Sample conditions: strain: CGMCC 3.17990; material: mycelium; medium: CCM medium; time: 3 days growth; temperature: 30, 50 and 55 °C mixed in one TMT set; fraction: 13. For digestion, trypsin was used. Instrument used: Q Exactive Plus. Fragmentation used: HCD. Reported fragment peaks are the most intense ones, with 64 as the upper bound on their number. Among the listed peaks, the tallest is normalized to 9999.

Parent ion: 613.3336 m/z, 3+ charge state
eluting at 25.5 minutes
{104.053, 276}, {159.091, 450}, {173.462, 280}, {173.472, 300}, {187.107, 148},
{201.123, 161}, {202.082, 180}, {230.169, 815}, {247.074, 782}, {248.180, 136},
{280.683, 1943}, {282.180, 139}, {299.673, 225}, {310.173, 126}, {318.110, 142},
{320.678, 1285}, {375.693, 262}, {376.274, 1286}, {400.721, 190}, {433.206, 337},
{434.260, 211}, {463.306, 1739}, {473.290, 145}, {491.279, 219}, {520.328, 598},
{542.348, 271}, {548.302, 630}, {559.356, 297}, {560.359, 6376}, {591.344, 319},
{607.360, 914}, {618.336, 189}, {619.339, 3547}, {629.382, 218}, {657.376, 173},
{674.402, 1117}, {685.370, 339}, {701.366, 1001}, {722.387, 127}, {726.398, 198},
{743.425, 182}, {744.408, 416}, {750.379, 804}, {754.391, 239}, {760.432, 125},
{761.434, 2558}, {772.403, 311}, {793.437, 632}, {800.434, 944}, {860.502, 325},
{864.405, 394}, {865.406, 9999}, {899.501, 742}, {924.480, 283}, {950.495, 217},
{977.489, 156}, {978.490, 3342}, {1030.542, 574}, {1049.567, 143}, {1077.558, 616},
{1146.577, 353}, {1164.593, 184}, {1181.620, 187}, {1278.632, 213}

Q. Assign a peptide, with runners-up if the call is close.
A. [TMT6plex]-GFGGAMDLVSNPSK[TMT6plex]
Match probability: 99%

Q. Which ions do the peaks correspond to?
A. 376.274 = y1, 463.306 = y2, 560.359 = y3, 280.683 = y3^2+, 674.402 = y4, 761.434 = y5, 860.502 = y6, 434.260 = b2, 491.279 = b3, 548.302 = b4, 619.339 = b5, 750.379 = b6, 865.406 = b7, 978.490 = b8, 1077.558 = b9, 1164.593 = b10, 1278.632 = b11, 542.348 = y3-H2O, 657.376 = y4-NH3, 743.425 = y5-H2O, 744.408 = y5-NH3, 1146.577 = b10-H2O, 591.344 = a5, 722.387 = a6, 950.495 = a8, 1049.567 = a9, 187.107 = int VS, 202.082 = int SN, 247.074 = int MD, 318.110 = int AMD, 104.053 = imm. M, 230.169 = whole tag

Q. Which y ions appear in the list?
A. y1, y2, y3, y4, y5 and y6.

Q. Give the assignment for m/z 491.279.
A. m/z 491.279 represents b3, namely the first 3 residues (GFG), charge 1+.

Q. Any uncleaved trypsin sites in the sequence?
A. Zero missed sites.

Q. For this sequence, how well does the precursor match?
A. By calculation the m/z is 613.3343, which means an error of -1.1 ppm.